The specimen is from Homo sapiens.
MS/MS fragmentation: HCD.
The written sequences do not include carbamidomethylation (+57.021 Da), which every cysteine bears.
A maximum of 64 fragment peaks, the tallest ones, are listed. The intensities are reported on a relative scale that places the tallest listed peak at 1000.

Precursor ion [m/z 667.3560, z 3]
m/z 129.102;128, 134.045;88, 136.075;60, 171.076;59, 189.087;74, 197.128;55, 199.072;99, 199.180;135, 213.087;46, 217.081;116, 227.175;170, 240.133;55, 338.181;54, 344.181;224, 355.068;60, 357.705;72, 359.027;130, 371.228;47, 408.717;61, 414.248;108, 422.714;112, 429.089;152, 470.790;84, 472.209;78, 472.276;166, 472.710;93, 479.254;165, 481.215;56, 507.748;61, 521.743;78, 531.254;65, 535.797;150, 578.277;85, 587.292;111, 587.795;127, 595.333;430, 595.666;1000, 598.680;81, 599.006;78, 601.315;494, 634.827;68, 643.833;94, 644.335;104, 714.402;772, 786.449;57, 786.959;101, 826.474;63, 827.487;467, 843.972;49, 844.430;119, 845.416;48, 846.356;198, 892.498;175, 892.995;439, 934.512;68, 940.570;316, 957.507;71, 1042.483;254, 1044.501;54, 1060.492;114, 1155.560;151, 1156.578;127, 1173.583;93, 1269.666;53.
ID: ESPDGSKYPVLLLEKPLD, confident, 99%
Elemental formula: C91H146N20O30; Calculated mass: 1999.0514 Da; Precursor mass error: -2.6 ppm; Explained intensity: 62%; Bond coverage: 11 of 17; Measured neutral mass: 1999.046 Da
Peak assignments: 714.402 = y6; 601.315 = y5; 827.487 = y7; 595.333 = y16³⁺; 940.570 = y8; 1042.483 = b10-H2O; 344.181 = y3; 846.356 = b8-H2O; 892.498 = y16²⁺; 227.175 = internal LL; 472.276 = y4; 1155.560 = b11-H2O; 199.180 = internal LL-CO; 587.795 = b11²⁺+i; 217.081 = b2; 1060.492 = b10; 587.292 = b11²⁺; 414.248 = y7²⁺; 644.335 = b12²⁺+i; 199.072 = b2-H2O; 643.833 = b12²⁺; 1173.583 = b11; 472.710 = b9-H2O²⁺+i; 134.045 = y1; 470.790 = y8²⁺; 472.209 = b9-H2O²⁺; 521.743 = b10-H2O²⁺; 189.087 = a2; 357.705 = y6²⁺; 634.827 = b12-H2O²⁺; 136.075 = imm. Y; 786.449 = y14²⁺; 481.215 = b9²⁺; 197.128 = internal PV; 843.972 = y15²⁺; 371.228 = internal LEK; 213.087 = internal PD